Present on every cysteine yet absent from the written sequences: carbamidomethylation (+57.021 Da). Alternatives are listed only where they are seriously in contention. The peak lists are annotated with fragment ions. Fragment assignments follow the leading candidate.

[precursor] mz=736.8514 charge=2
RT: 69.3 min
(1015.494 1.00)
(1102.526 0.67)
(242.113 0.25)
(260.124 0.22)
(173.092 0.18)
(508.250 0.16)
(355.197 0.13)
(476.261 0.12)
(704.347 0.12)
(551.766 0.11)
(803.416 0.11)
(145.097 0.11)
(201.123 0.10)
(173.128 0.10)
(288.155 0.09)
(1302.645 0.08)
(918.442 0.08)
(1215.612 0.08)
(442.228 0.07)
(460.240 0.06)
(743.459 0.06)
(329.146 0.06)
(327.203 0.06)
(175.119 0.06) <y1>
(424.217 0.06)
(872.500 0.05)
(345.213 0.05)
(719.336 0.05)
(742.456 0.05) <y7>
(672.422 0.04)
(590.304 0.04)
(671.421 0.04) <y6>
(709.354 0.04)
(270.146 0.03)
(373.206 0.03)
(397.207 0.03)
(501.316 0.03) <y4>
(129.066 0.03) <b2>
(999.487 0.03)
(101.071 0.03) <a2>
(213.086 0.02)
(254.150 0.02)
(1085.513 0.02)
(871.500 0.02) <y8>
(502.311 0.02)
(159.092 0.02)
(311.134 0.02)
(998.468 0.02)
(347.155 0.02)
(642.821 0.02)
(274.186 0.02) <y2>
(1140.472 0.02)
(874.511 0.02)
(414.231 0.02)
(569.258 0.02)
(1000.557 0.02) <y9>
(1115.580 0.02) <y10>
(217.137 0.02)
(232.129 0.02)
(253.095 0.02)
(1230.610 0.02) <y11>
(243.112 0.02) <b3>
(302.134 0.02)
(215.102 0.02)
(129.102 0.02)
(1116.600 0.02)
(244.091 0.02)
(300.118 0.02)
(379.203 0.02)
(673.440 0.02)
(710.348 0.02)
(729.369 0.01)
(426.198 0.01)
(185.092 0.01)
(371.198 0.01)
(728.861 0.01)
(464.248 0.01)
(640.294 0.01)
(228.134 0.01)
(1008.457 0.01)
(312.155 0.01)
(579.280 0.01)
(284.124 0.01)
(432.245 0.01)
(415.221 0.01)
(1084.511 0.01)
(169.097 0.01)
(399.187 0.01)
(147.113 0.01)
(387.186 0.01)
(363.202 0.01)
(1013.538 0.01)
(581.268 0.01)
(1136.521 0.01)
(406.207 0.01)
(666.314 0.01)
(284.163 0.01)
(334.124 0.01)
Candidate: GANDDQ(+0.98)EAGINIVR 65%; or GAN(+0.98)DDQEAGINIVR 20%

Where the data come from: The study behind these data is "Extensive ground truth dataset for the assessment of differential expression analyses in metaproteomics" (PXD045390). Digestion was done with trypsin. Measured on Orbitrap Exploris 480 (HCD).